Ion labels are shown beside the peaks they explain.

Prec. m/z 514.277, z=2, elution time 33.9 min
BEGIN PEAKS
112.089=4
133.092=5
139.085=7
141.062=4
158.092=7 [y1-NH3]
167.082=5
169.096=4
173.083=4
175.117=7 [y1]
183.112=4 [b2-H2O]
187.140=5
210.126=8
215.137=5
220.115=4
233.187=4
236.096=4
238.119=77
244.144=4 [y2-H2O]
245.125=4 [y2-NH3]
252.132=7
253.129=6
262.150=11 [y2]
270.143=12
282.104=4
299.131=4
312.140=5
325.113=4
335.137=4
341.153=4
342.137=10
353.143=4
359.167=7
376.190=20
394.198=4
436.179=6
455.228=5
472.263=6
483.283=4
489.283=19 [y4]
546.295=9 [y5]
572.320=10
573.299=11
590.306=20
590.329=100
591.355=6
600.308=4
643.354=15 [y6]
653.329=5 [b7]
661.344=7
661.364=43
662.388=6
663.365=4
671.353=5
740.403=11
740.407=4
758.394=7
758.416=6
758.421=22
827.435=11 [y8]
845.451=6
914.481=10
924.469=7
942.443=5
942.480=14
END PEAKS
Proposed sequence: VTPSPGNISR
Reliability: 90%
Alternative assignments: none in contention
Theoretical neutral mass: 1026.5458 Da; Share of listed intensity explained: 15%; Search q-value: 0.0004; Residues whose order the peaks leave open: V1-T2, P3-S4

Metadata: Derived from Arabidopsis thaliana. Protein correlation profiling of native soluble leaf extracts from Arabidopsis to predict the composition of endogenous protein complexes. RuBisCO-depleted cytosol-enriched extracts from two biological replicates were separated by size exclusion and ion exchange chromatography, and each fraction was analysed by label-free LC-MS/MS; elution profiles were clustered to predict complexes. Protease for the digest: trypsin.